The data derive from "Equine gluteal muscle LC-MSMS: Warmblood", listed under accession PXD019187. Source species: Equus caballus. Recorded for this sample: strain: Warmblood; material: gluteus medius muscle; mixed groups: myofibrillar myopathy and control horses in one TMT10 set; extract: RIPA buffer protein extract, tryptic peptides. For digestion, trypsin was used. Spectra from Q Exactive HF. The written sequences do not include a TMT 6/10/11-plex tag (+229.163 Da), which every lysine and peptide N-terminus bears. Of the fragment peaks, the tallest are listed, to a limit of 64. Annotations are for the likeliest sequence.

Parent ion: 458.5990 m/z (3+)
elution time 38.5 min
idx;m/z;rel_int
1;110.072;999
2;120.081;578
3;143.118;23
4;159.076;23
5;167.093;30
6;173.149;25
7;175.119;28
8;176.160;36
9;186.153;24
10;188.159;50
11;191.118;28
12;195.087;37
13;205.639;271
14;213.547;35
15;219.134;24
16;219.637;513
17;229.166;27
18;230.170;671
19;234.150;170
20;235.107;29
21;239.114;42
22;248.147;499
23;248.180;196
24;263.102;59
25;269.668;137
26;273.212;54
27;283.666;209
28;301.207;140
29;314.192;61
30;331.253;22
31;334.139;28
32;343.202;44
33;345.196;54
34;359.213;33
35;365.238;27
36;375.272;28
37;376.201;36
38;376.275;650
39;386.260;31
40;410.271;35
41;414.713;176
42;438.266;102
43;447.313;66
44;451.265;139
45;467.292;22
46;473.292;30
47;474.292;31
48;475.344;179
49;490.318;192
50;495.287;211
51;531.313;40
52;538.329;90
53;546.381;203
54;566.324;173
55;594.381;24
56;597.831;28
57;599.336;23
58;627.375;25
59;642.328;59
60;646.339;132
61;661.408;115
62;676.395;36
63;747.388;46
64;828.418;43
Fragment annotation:
y1 +K: 376.275
y2 +V: 475.344
y3 +A: 546.381
y4 +D: 661.408
b1 +A: 301.207
b2 +H: 438.266
b2++: 219.637
b3 +G: 495.287
b3++: 248.147
b4 +A: 566.324
b4++: 283.666
b6 +FD: 828.418
b6++: 414.713
a1: 273.212
a2: 410.271
a3: 467.292
a4: 538.329
HG-CO internal: 167.093
HG internal: 195.087
FD-CO internal: 235.107
FD internal: 263.102
AFD internal: 334.139
H immonium: 110.072
F immonium: 120.081
whole tag: 230.170
ID: AHGAFDAVK, 99%
PTMs: only the fixed ones | Monoisotopic mass: 1372.7869 Da | Precursor mass error: -8.5 ppm | Species: Equus caballus | Neutral mass: 1372.775 Da | Stretches of unproven order: none